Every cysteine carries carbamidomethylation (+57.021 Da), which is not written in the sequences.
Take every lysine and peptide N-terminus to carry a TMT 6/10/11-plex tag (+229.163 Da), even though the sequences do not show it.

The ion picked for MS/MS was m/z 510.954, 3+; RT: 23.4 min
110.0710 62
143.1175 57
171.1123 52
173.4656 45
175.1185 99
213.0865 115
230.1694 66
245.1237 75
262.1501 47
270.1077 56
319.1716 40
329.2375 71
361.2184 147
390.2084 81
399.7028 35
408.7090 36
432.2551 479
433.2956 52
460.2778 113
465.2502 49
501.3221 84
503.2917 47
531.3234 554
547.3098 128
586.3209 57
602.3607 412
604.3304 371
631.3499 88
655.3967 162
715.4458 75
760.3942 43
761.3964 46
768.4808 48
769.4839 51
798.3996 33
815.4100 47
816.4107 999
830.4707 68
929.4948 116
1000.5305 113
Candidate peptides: {"VMSGPDLAVAVSR": "almost certain"}
PTMs: only the fixed ones; Calculated monoisotopic mass: 1529.8439 Da; Matched intensity: 81%; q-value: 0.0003; Protein: Nitronate monooxygenase domain-containing protein (CTHT_0074680, G0SI66); Location: 33-45; Species: Chaetomium thermophilum; Neutral mass: 1529.840 Da; Residues the ladder does not order: none
Assignments: [(175.1185, "y(1)"), (262.1501, "y(2)"), (361.2184, "y(3)"), (432.2551, "y(4)"), (531.3234, "y(5)"), (602.3607, "y(6)"), (715.4458, "y(7)"), (830.4707, "y(8)"), (329.2375, "b(1)"), (460.2778, "b(2)"), (547.3098, "b(3)"), (604.3304, "b(4)"), (816.4107, "b(6)"), (929.4948, "b(7)"), (1000.5305, "b(8)"), (245.1237, "y(2)-NH3"), (586.3209, "b(4)-H2O"), (798.3996, "b(6)-H2O"), (143.1175, "internal AV-CO"), (171.1123, "internal AV"), (213.0865, "internal PD"), (270.1077, "internal GPD"), (230.1694, "cleaved tag")]

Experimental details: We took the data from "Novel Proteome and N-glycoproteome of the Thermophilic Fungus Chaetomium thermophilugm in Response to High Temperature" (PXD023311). The sample was prepared from Thermochaetoides thermophila. Conditions of this sample: strain: CGMCC 3.17990; material: mycelium; medium: CCM medium; time: 3 days growth; temperature: 30, 50 and 55 °C mixed in one TMT set; fraction: 13. Enzymatic digestion was performed using trypsin. Acquisition details: instrument Q Exactive Plus, fragmentation HCD.